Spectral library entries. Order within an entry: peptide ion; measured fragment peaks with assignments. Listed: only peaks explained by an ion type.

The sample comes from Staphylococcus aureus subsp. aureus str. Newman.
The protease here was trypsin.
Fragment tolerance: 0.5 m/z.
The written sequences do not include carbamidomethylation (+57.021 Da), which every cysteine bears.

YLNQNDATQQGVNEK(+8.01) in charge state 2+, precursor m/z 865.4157
[381.27,7.3] = y3-NH3+
[391.31,7.3] = b3+
[398.21,27.2] = y3+
[497.27,9.4] = y4+
[519.37,6.4] = b4+
[536.39,6.2] = y5-H2O+
[554.30,64.3] = y5+
[555.12,5.3] = y5+ 13C
[616.36,5.3] = b5-NH3+
[633.39,13.1] = b5+
[670.45,11.4] = y12++
[682.42,49.8] = y6+
[727.34,100.0] = y13++
[748.39,14.4] = b6+
[783.95,14.4] = y14++
[793.47,19.4] = y7-NH3+
[802.42,17.2] = b7-NH3+
[810.56,38.5] = y7+
[902.54,12.0] = b8-H2O+
[903.51,14.9] = b8-NH3+
[911.51,89.7] = y8+
[920.52,10.9] = b8+
[982.61,61.2] = y9+
[1030.57,10.5] = b9-H2O+
[1048.61,15.6] = b9+
[1080.57,5.3] = y10-NH3+
[1097.62,42.7] = y10+
[1158.48,6.4] = b10-H2O+
[1159.63,18.8] = b10-NH3+
[1176.63,32.5] = b10+
[1194.63,6.1] = y11-NH3+
[1211.68,68.8] = y11+
[1314.65,7.2] = b12-H2O+
[1322.75,12.8] = y12-NH3+
[1332.74,20.4] = b12+
[1339.72,27.1] = y12+
[1446.77,9.3] = b13+
[1453.82,9.9] = y13+
[1575.98,5.8] = b14+
[1576.85,5.6] = b14+ 13C
Estimated confidence: 99%

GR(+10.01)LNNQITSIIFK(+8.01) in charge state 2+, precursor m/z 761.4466
[302.17,26.6] = y2+
[415.27,13.0] = y3+
[615.49,14.4] = y5+
[693.51,22.5] = b6+
[698.54,17.8] = y6-H2O+
[716.53,16.0] = y6+
[752.17,32.2] = prec-H2O++
[806.41,17.3] = b7+
[907.58,17.3] = b8+
[976.61,10.9] = b9-H2O+
[994.57,25.2] = b9+
[1079.72,10.3] = a10+
[1107.72,69.5] = b10+
[1108.65,17.5] = b10+ 13C
[1220.83,100.0] = b11+
[1221.86,30.4] = b11+ 13C
[1367.87,29.8] = b12+
[1368.89,12.5] = b12+ 13C
Estimated confidence: 99%